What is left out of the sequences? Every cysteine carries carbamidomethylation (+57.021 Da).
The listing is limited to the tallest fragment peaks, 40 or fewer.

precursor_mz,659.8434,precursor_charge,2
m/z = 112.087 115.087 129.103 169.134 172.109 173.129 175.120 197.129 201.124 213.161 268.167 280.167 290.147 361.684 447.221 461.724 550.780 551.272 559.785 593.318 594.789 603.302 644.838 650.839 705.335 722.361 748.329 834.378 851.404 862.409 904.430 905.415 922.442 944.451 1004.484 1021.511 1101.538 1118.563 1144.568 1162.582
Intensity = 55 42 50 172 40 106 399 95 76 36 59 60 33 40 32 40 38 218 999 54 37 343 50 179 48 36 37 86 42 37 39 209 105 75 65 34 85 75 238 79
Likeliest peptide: LSPVAEEFRDR - 99%
Calculated mass: 1317.6677 Da
Mass error: +3.4 ppm
Backbone bonds with an ion: 9 of 10
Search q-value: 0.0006
Precursor neutral mass: 1317.672 Da
Peaks accounted for: 112.087 (imm. R-17) | 169.134 (internal PV-28) | 173.129 (a2) | 175.120 (y1) | 197.129 (internal PV) | 201.124 (b2) | 268.167 (internal PVA) | 280.167 (b3-18) | 290.147 (y2) | 361.684 (y5^2) | 461.724 (y7^2) | 550.780 (y9-18^2) | 551.272 (y9-17^2) | 559.785 (y9^2) | 593.318 (y4) | 594.789 (y10-17^2) | 603.302 (y10^2) | 650.839 (parent-18^2) | 705.335 (y5-17) | 722.361 (y5) | 834.378 (y6-17) | 851.404 (y6) | 904.430 (y7-18) | 905.415 (y7-17) | 922.442 (y7) | 1004.484 (y8-17) | 1021.511 (y8) | 1101.538 (y9-17) | 1118.563 (y9) | 1144.568 (b10)

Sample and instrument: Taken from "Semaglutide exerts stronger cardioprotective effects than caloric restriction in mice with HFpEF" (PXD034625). This one is from Mus musculus. Aged female mice were fed a high-fat diet with angiotensin II infusion to model HFpEF, then treated with semaglutide, vehicle or pair feeding, and compared with chow controls. Left ventricle and plasma proteomes were measured. The sample: material: blood plasma. Peptides were produced with trypsin as the protease. Fragmentation: HCD.